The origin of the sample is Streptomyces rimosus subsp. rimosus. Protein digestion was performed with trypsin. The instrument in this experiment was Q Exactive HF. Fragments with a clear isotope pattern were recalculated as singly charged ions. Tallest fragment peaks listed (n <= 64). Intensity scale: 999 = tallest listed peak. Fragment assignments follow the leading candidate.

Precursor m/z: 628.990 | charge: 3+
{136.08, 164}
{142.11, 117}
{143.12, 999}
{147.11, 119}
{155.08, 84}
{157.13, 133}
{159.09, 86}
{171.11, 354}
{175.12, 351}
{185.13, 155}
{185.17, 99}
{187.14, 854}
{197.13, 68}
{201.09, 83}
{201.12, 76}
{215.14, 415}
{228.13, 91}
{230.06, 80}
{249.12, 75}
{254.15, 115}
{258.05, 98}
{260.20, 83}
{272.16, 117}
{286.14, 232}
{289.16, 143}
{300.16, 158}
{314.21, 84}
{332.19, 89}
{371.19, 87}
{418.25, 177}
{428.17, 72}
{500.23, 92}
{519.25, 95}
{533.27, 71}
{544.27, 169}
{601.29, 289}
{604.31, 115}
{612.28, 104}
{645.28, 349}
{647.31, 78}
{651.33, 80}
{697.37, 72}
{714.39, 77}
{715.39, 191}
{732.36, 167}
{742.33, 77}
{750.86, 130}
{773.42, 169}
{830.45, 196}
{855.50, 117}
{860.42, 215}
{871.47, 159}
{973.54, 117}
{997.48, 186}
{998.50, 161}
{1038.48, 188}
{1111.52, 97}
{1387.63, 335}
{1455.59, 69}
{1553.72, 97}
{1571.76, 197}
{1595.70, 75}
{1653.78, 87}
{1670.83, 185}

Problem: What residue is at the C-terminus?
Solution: R, arginine.

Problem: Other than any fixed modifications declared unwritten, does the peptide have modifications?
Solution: No, there is none to report.

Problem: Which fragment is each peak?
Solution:
y1	175.12
a2	187.14
b2-H2O	197.13
b2	215.14
b3	314.21
internal-AIF	332.19
y5	533.27
y6	604.31
y11-NH3^2	612.28
y7	732.36
y13^2	750.86
y8	860.42
y9	997.48
y10	1111.52
y12	1387.63
y14	1571.76
y15	1670.83

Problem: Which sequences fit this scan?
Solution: TIVAIFENHQQADGSVR, 99%

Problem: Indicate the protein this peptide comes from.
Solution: Serine--tRNA ligase (serS, A0ABY3Z2B6), residues 380 to 396.

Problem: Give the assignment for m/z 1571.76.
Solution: The ion at m/z 1571.76 is y14, corresponding to the last 14 residues (AIFENHQQADGSVR), charge 1+.

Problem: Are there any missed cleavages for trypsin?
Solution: No missed cleavages.